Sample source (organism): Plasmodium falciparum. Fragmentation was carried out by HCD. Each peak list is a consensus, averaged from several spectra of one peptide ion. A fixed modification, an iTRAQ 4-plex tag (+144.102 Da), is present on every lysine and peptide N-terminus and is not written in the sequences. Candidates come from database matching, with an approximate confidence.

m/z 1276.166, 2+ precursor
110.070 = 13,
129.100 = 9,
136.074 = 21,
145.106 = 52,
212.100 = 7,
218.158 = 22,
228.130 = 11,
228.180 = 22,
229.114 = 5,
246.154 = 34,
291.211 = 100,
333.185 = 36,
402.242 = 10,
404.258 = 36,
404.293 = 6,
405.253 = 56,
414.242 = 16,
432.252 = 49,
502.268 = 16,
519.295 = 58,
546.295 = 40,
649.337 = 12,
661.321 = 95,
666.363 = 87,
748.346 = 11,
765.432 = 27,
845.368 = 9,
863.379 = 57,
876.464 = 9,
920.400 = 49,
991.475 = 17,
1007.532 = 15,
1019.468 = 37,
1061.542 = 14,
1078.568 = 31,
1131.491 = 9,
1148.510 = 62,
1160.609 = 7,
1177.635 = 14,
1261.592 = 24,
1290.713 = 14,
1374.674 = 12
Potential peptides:
  TSVNDSDGVEILVANQVFNNK, 99%
Mods: only the fixed ones
Backbone bonds with an ion: 19 of 20
Stretches of unproven order: N15-Q16
Labelled peaks: cleaved tag 145.106 | a1 218.158 | int QV 228.130 | int VE 229.114 | b1 246.154 | y1 291.211 | b2 333.185 | a3 404.258 | y2 405.253 | b3-H2O 414.242 | b3 432.252 | y3-NH3 502.268 | y3 519.295 | b4 546.295 | y4-NH3 649.337 | b5 661.321 | y4 666.363 | b6 748.346 | y5 765.432 | b7-H2O 845.368 | b7 863.379 | y6-NH3 876.464 | b8 920.400 | a9 991.475 | y7 1007.532 | b9 1019.468 | y8-NH3 1061.542 | y8 1078.568 | b10-NH3 1131.491 | b10 1148.510 | y9-NH3 1160.609 | y9 1177.635 | b11 1261.592 | y10 1290.713 | b12 1374.674